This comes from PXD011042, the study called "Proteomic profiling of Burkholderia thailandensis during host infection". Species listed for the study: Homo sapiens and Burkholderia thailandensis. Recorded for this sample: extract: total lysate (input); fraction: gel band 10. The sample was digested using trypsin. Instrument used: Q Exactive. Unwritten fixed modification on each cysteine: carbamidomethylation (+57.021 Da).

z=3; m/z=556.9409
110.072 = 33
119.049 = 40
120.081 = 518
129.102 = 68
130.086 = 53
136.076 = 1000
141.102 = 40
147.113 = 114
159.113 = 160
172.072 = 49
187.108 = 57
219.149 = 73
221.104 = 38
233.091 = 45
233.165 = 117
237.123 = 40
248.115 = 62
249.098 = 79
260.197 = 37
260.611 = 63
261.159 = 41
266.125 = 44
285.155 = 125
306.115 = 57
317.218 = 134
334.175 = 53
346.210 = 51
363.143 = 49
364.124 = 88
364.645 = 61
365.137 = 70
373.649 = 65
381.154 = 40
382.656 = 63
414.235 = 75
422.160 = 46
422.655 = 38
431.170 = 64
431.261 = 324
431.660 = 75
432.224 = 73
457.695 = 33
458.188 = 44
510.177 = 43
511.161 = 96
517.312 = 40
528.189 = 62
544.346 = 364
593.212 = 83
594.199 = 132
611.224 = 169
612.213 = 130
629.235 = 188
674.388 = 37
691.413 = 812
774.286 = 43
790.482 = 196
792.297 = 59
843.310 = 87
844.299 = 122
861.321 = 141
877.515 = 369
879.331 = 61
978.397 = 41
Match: QHDM(ox)TYSVFINGLK 0.99
Modified residues: oxidation on M4; Calculated mass: 1667.7977 Da; Precursor error: +1.9 ppm; Backbone bonds with an ion: 12 of 13; Protein: Large ribosomal subunit protein bL20 (rplT, Q2SVE1); Protein positions: 71-84; Stretches of unproven order: Q1-H2
Explained peaks: {"imm(H)": 110.072, "imm(F)": 120.081, "y1-H2O": 129.102, "y1-NH3": 130.086, "imm(Y)": 136.076, "y1": 147.113, "y3++": 159.113, "internal-NG": 172.072, "internal-SV": 187.108, "internal-FI-CO": 233.165, "b2-H2O": 248.115, "b2-NH3": 249.098, "y2": 260.197, "internal-FI": 261.159, "b2": 266.125, "internal-ING": 285.155, "b5-H2O++": 306.115, "y3": 317.218, "internal-SVF": 334.175, "y6++": 346.210, "b3-H2O": 363.143, "b3-NH3": 364.124, "b3": 381.154, "y4-NH3": 414.235, "y4": 431.261, "b7-NH3++": 431.660, "internal-FING": 432.224, "b4-H2O": 510.177, "b4-NH3": 511.161, "b4": 528.189, "y5": 544.346, "b5-H2O": 611.224, "b5-NH3": 612.213, "b5": 629.235, "y6-NH3": 674.388, "y6": 691.413, "b6-H2O": 774.286, "y7": 790.482, "b6": 792.297, "b7-H2O": 861.321, "y8": 877.515, "b7": 879.331, "b8": 978.397}